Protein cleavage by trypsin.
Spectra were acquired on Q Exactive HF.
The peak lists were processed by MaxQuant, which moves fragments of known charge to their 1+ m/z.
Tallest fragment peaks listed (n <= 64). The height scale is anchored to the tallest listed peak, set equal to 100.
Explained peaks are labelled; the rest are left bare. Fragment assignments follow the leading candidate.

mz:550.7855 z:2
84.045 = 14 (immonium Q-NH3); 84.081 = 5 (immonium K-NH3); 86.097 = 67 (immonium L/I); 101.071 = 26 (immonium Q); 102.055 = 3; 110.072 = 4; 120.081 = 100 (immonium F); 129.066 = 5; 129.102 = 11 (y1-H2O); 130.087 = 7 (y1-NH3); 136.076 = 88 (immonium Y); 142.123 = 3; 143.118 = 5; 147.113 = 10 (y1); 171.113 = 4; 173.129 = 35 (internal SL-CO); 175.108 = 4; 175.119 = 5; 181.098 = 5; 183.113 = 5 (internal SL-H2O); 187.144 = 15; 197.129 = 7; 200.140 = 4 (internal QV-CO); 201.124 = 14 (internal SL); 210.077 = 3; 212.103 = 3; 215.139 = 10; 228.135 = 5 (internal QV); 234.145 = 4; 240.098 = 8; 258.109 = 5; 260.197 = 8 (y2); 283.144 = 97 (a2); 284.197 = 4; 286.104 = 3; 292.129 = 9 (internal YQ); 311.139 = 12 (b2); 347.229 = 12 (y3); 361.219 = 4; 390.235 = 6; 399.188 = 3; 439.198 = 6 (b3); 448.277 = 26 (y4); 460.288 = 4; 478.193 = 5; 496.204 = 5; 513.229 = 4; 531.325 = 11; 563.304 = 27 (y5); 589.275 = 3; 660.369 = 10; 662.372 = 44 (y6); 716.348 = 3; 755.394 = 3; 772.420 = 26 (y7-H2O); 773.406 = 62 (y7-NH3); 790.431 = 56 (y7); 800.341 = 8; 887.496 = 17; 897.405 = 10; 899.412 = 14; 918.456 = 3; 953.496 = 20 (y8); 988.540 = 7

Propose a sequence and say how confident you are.
FYQVDTSLK, 99%